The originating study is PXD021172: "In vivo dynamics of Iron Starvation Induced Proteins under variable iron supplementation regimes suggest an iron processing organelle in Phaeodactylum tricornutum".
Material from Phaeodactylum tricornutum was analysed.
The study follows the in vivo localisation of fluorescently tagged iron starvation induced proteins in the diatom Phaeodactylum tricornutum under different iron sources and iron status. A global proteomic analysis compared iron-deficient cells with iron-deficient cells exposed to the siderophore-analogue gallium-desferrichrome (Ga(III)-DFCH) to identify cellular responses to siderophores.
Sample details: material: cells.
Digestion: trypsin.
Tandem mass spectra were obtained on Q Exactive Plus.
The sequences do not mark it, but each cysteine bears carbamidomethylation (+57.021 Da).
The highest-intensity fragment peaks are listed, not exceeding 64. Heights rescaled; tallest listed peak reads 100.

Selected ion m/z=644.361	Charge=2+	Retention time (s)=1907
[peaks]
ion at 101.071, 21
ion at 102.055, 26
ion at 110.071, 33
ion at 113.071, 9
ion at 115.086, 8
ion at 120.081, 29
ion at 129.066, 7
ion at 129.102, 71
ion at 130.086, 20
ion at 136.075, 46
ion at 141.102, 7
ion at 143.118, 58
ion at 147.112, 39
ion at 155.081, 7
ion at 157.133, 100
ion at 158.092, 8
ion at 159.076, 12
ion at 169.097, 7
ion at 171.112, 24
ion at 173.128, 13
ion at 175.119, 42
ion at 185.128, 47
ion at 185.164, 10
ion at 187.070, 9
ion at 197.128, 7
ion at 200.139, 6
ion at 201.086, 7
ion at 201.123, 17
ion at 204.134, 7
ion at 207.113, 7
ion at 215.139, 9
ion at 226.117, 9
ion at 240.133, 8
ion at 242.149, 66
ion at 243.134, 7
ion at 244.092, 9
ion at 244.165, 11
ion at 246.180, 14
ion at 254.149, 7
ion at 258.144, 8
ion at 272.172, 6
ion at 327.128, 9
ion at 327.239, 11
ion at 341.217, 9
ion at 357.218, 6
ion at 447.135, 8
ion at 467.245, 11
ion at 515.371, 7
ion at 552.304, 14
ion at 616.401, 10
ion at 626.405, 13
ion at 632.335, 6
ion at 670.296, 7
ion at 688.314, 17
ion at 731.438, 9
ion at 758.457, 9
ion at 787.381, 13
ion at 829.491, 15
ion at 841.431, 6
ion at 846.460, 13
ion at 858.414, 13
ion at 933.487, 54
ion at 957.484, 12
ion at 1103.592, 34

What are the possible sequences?
ALGLSDDEKIVK 99%

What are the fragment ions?
147.112 y1, 246.180 y2, 616.401 y5, 846.460 y7, 933.487 y8, 467.245 y8^2, 1103.592 y10, 552.304 y10^2, 185.128 b2, 242.149 b3, 129.102 y1-H2O, 130.086 y1-NH3, 157.133 a2, 240.133 internal-GLS-H2O, 258.144 internal-GLS, 447.135 internal-SDDE, 102.055 imm. E

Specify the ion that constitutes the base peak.
The identity of the m/z 157.133 peak is a2: the first 2 residues (AL), charge 1+, minus CO.

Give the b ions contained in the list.
b2 and b3.

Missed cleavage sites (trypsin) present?
1 (after K9).